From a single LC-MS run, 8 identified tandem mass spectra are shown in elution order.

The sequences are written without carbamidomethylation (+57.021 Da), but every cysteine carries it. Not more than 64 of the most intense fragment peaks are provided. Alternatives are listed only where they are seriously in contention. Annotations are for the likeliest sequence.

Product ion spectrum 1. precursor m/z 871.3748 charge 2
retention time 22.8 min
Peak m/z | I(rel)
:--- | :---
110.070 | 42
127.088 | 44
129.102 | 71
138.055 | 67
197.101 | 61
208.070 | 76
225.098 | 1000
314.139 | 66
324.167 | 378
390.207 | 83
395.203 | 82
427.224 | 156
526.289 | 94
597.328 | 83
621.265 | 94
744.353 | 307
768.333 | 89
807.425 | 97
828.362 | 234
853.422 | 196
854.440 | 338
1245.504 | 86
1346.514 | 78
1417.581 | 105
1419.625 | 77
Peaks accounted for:
| m/z | ion |
|---|---|
| 225.098 | b2 |
| 324.167 | b3 |
| 1417.581 | y13 |
| 621.265 | y5 |
| 768.333 | y6 |
| 395.203 | b4 |
| 129.102 | y1-H2O |
| 197.101 | a2 |
| 110.070 | immonium H |
Hits: {"SHVATMSSGDFCANEK picked at isotope +1": "90%"}

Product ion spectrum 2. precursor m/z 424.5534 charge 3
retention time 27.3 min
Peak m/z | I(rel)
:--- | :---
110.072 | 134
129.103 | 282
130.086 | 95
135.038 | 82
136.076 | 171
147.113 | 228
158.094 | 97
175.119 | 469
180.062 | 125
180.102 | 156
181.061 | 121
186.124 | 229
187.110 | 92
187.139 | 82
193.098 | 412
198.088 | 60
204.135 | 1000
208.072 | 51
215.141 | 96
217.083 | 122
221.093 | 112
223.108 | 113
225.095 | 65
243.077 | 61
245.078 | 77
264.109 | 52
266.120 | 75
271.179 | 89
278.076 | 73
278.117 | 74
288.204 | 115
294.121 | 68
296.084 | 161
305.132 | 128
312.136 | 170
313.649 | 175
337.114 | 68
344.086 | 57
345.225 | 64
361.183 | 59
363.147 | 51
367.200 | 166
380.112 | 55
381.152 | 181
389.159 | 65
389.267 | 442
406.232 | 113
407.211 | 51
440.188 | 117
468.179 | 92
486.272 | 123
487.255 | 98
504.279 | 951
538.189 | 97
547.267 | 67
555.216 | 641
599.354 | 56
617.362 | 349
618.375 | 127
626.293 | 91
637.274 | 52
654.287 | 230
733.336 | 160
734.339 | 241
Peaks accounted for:
| m/z | ion |
|---|---|
| 504.279 | y4 |
| 555.216 | b5 |
| 175.119 | y1 |
| 617.362 | y5 |
| 654.287 | b6 |
| 186.124 | y3-H2O++ |
| 381.152 | internal HQD |
| 312.136 | b3 |
| 110.072 | immonium H |
| 486.272 | y4-H2O |
| 440.188 | b4 |
| 288.204 | y2 |
| 487.255 | y4-NH3 |
| 158.094 | y1-NH3 |
| 538.189 | b5-NH3 |
| 626.293 | a6 |
| 271.179 | y2-NH3 |
| 278.117 | b5++ |
| 294.121 | b3-H2O |
| 599.354 | y5-H2O |
Hits: {"SSHQDVLDTIR picked at isotope +1": "99%"}

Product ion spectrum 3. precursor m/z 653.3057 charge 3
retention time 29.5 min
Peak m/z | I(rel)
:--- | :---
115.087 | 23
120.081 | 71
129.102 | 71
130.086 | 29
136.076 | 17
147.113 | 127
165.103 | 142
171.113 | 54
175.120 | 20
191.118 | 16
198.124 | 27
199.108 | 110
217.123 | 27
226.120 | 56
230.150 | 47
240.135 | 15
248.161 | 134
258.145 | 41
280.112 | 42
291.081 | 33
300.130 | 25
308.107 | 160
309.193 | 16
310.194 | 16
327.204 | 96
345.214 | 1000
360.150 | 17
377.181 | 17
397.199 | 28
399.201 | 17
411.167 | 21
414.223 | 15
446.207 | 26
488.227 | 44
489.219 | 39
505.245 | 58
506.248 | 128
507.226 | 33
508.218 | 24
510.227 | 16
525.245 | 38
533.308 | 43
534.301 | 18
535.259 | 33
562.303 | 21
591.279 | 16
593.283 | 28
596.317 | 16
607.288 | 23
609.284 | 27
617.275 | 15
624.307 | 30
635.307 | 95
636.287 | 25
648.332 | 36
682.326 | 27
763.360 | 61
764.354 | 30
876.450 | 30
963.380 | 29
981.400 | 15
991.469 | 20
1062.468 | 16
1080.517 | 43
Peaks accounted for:
| m/z | ion |
|---|---|
| 763.360 | y7 |
| 533.308 | y5 |
| 648.332 | y6 |
| 876.450 | y8 |
| 963.380 | b8-H2O |
| 175.120 | y1 |
| 1062.468 | b9-H2O |
| 981.400 | b8 |
Hits: {"EDVQQHDEVLDDGTTVR picked at isotope +2": "90%"}

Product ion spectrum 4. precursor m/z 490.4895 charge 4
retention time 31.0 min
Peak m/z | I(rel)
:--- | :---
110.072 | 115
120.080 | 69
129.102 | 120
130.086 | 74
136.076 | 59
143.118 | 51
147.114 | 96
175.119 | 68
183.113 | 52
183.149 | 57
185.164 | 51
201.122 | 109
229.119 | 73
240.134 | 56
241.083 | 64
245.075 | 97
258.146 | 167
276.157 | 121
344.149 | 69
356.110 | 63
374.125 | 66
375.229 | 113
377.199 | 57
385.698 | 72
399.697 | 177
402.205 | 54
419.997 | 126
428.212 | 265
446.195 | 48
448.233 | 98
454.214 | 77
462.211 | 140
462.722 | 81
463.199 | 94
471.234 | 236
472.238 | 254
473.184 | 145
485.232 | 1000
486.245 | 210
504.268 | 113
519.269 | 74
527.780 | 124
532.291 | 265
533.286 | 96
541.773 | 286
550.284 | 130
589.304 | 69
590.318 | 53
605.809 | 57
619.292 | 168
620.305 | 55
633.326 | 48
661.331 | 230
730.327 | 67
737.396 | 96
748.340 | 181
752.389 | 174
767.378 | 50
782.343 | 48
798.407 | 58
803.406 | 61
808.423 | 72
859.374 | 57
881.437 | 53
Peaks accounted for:
| m/z | ion |
|---|---|
| 485.232 | b8++ |
| 541.773 | b9++ |
| 428.212 | b7++ |
| 532.291 | b4 |
| 661.331 | b5 |
| 486.245 | y8-H2O++ |
| 748.340 | y6 |
| 399.697 | b6++ |
| 619.292 | y5 |
| 258.146 | y2-H2O |
| 276.157 | y2 |
| 129.102 | y1-H2O |
| 110.072 | immonium H |
| 375.229 | y3 |
| 504.268 | y4 |
| 147.114 | y1 |
| 130.086 | y1-NH3 |
| 229.119 | internal LD |
| 120.080 | immonium F |
| 344.149 | internal DEV |
| 730.327 | y6-H2O |
| 798.407 | b6 |
| 859.374 | y7-NH3 |
| 605.809 | b10++ |
Hits: {"RFLDEHGNLQEDEVEK picked at isotope +1": "99%"}

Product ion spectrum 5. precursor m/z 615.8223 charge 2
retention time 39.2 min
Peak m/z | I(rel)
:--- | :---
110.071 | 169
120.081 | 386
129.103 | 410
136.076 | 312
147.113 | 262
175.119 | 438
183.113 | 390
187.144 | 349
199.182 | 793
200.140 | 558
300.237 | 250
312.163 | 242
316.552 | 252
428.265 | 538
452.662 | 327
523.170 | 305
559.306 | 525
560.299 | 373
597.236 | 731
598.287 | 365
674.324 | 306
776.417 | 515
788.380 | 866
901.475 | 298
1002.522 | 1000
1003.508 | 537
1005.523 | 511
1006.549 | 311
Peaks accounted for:
| m/z | ion |
|---|---|
| 1002.522 | y9 |
| 788.380 | y7 |
| 200.140 | a2 |
| 428.265 | y4 |
| 559.306 | y5 |
| 175.119 | y1 |
| 674.324 | y6 |
| 901.475 | y8 |
| 312.163 | b3-NH3 |
Hits: {"QVTINDMPVGR picked at isotope +1": "99%"}

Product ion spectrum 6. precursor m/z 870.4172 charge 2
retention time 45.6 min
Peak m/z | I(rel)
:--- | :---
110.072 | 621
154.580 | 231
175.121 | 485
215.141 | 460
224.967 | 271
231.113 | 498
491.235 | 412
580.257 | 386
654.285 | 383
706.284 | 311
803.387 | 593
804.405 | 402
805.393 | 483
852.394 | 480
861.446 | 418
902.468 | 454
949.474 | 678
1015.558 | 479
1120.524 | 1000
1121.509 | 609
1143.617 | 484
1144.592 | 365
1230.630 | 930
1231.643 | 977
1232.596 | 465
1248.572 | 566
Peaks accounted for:
| m/z | ion |
|---|---|
| 1120.524 | y11 |
| 949.474 | y9 |
| 1248.572 | y12 |
| 231.113 | b2-H2O |
| 175.121 | y1 |
| 805.393 | y7 |
Hits: {"FTLEQGNGSTEDITAR picked at isotope +1": "90%"}

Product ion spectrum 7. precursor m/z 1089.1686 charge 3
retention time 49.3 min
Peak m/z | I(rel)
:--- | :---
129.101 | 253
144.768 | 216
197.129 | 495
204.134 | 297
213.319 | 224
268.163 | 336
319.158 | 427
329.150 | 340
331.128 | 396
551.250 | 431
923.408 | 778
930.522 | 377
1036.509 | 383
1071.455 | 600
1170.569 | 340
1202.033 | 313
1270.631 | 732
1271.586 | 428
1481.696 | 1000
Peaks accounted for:
| m/z | ion |
|---|---|
| 1481.696 | y14 |
| 923.408 | y9 |
| 1270.631 | y12 |
| 197.129 | b2-H2O |
| 551.250 | y5 |
| 319.158 | y3 |
| 1036.509 | y10 |
| 268.163 | b3-H2O |
| 1202.033 | y24++ |
| 204.134 | y2 |
| 129.101 | y1-H2O |
Hits: {"LTATNDVFGGSGM(ox)ADDSKPNPHLGESVTMDGK picked at isotope +1": "85%"}

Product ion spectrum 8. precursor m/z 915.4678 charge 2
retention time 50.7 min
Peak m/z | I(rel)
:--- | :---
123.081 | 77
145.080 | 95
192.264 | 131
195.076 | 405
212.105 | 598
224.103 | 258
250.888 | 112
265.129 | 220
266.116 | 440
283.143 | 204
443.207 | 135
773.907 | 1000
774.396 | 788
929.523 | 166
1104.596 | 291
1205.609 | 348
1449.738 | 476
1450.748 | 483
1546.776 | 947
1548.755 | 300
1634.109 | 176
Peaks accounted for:
| m/z | ion |
|---|---|
| 773.907 | y14++ |
| 1546.776 | y14 |
| 212.105 | b2 |
| 1450.748 | y13 M+1 |
| 1449.738 | y13 |
| 266.116 | b3-NH3 |
| 195.076 | b2-NH3 |
| 1205.609 | y11 |
| 265.129 | b3-H2O |
| 283.143 | b3 |
Hits: {"NPAPPFTTSTLQQEAAR picked at isotope +1": "90%"}

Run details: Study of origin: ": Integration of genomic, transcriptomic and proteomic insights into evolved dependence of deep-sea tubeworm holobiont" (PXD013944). Sample conditions: organism: Paraescarpia echinospica with endosymbiont; material: trophosome; setting: deep-sea cold seep. Digestion protease: trypsin. Instrument for these spectra: LTQ Orbitrap.